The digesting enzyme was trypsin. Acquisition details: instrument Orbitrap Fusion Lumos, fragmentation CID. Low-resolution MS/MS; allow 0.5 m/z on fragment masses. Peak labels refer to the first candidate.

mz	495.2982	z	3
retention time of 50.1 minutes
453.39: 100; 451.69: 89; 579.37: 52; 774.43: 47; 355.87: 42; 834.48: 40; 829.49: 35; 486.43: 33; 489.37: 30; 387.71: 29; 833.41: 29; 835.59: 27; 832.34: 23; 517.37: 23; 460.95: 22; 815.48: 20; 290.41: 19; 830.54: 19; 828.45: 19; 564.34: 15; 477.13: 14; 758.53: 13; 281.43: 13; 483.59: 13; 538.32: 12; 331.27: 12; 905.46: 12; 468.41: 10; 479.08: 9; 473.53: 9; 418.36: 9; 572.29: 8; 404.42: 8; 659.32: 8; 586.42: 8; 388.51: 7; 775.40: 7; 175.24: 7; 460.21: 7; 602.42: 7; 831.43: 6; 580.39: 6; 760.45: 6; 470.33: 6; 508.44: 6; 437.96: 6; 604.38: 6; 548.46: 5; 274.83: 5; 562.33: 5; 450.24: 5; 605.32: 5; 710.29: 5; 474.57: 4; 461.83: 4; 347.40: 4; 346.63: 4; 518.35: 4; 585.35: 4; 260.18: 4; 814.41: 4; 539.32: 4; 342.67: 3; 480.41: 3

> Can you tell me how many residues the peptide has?
Number of residues: 8.

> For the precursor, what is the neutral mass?
The calculation (m/z − 1.00728) × 3 returns 1482.873 Da.

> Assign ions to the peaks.
290.41 is y2²⁺, 331.27 is b4²⁺, 355.87 is y3²⁺, 387.71 is b5²⁺, 453.39 is b6²⁺, 460.95 is y5²⁺, 489.37 is prec-H2O³⁺, 517.37 is b7²⁺, 564.34 is b3, 579.37 is y2, 580.39 is y2+i, 710.29 is y3, 774.43 is b5, 775.40 is b5+i, 905.46 is b6

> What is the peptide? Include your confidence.
[+304.2071]-GTTPLMQK[+304.2071]
Est. probability: 90%